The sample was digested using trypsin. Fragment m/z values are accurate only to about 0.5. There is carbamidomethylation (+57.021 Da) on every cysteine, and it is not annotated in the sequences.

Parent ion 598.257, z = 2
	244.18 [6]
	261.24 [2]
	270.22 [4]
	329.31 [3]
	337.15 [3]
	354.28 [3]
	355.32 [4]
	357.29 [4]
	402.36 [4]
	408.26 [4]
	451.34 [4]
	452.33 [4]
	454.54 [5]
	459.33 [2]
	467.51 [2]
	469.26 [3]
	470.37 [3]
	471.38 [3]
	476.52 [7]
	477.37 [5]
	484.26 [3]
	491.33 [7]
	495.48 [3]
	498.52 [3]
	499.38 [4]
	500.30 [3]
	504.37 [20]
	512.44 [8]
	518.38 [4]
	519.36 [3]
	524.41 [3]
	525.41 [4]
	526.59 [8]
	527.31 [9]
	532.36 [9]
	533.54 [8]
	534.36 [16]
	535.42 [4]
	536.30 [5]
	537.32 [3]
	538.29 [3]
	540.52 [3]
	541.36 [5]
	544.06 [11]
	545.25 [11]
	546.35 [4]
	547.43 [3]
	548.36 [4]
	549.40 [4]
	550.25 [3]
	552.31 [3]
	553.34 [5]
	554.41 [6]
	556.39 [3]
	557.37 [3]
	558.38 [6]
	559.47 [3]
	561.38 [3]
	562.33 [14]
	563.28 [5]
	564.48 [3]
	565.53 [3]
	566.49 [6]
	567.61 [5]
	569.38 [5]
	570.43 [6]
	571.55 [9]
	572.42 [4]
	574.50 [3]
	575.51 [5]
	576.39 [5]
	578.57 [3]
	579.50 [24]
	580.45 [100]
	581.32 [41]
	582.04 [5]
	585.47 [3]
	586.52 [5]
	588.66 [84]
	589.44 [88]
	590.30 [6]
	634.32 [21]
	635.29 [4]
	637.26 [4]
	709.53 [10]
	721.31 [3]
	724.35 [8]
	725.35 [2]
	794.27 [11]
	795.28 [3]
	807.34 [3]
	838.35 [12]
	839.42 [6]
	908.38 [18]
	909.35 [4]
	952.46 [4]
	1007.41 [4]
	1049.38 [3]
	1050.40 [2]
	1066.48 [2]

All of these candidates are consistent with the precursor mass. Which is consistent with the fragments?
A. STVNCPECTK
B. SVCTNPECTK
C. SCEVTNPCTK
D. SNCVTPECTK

It is A, STVNCPECTK.

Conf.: 0.99
Peak annotations: 589.44 -> precursor-18(2+) | 634.32 -> y5 | 504.37 -> y8(2+) | 908.38 -> y7 | 562.33 -> b5 | 794.27 -> y6 | 545.25 -> b5-17 | 544.06 -> b5-18 | 563.28 -> b5+i | 270.22 -> b3-18 | 635.29 -> y5+i | 1007.41 -> y8 | 909.35 -> y7+i | 402.36 -> b4 | 546.35 -> b5-17+i | 408.26 -> y3 | 1049.38 -> b9 | 795.28 -> y6+i | 1050.40 -> b9+i